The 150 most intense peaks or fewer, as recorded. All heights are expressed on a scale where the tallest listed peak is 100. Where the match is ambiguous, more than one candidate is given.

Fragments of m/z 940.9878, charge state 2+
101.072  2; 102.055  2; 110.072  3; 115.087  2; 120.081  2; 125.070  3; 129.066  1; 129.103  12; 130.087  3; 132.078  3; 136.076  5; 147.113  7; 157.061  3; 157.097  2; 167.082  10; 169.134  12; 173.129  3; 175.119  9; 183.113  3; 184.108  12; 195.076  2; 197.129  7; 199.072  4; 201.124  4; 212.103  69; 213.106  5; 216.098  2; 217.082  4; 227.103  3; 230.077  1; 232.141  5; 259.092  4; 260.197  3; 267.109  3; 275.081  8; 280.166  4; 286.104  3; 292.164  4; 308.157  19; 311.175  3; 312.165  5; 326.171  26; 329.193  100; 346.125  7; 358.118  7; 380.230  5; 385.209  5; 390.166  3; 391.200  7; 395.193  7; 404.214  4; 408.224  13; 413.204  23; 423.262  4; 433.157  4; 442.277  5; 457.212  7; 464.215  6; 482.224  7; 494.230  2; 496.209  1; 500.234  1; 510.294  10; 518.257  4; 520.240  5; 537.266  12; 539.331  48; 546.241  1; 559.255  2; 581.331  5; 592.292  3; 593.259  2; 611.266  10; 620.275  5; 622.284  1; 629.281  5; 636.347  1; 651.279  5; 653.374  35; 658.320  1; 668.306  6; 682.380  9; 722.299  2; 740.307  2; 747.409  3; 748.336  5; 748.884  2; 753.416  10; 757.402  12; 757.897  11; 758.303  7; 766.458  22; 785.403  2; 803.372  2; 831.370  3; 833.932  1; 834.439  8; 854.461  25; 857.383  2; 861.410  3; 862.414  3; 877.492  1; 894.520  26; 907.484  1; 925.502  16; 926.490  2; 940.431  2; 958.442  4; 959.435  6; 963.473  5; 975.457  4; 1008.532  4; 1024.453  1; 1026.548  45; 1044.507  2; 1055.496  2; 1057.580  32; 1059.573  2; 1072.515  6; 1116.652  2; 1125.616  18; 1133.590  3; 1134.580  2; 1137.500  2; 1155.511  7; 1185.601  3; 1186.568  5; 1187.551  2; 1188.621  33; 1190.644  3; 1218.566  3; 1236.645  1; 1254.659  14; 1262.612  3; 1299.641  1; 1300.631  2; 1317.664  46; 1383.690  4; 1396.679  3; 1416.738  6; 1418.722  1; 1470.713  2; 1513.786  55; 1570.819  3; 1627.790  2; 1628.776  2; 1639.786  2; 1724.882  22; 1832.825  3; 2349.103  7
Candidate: GVPNPVEMYQLNPIPGR (99%)
PTMs: none | Molecular formula: C84H133N23O24S | Precursor mass error: -0.2 ppm | Share of listed intensity explained: 56% | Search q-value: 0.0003
Peak identities:
Imm-Q: 101.072
Imm-E: 102.055
a2: 129.103
Imm-Y: 136.076
b2: 157.097
int VP-CO: 169.134
y1: 175.119
int PN-CO: 184.108
int VP: 197.129
int PN: 212.103
int PN M+1: 213.106
y2: 232.141
y3-NH3: 312.165
int PVE: 326.171
y3: 329.193
int VPNP: 408.224
y4: 442.277
int PVEM: 457.212
int PNPVE: 537.266
y5: 539.331
int PVEMY: 620.275
y6-NH3: 636.347
y6: 653.374
int PNPVEM: 668.306
int PVEMYQ: 748.336
y13-NH3++: 748.884
y13++: 757.402
y13++ M+1: 757.897
y7: 766.458
y8-NH3: 877.492
y8: 894.520
y9: 1057.580
y10: 1188.621
y11-NH3: 1300.631
y11: 1317.664
y12: 1416.738
y13: 1513.786
y15: 1724.882

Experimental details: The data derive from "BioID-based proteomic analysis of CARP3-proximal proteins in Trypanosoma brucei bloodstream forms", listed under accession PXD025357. The sample under study is from Trypanosoma brucei. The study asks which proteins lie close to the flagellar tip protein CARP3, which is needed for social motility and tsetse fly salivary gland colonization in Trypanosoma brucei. Sample conditions: material: cells; time: bloodstream form. The proteins underwent trypsin digestion. Tandem mass spectra were obtained on Q Exactive. The peak lists were processed by MaxQuant, which moves fragments of known charge to their 1+ m/z.